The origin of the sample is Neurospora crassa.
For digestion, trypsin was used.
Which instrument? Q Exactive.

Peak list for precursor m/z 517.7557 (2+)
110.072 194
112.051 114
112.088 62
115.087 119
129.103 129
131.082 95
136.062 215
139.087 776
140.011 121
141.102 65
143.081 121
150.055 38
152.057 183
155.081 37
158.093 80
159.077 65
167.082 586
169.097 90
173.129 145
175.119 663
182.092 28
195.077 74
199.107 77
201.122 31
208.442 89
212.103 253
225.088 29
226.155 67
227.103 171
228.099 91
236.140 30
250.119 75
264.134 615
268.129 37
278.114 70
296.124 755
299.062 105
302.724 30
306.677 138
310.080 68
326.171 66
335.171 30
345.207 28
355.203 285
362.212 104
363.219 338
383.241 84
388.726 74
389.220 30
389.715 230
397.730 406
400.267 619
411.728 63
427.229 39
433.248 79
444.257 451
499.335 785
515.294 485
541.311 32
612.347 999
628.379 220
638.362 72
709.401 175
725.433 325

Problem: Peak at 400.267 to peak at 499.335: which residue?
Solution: Peak-to-peak difference 99.068; matches valine (V), residue mass 99.068.

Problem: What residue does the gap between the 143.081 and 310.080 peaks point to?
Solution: Measured gap 166.999 versus residue mass 166.998: a match to serine (S) with phosphorylation.

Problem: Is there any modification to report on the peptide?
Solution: Yes, it is modified: phosphorylation on S3.

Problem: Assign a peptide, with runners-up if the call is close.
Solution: AAS[Phospho]PEVPKR - 99%

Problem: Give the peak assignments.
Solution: 175.119 y1 | 400.267 y3 | 499.335 y4 | 628.379 y5 | 725.433 y6 | 363.219 y6²⁺ | 143.081 b2 | 310.080 b3 | 158.093 y1-NH3 | 383.241 y3-NH3 | 397.730 y7-H3PO4²⁺ | 433.248 y8-H3PO4²⁺ | 212.103 b3-H3PO4 | 115.087 a2 | 326.171 internal-PEV | 112.088 immonium R-NH3

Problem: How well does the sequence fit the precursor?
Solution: Against the calculated m/z of 517.7552, the error is +1.0 ppm.

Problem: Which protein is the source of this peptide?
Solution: Cep57 centrosome microtubule-binding domain-containing protein (NCU03225, Q7SGU4), residues 212 to 220.

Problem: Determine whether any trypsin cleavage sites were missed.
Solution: 1 (after K8).

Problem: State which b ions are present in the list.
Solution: b2 and b3.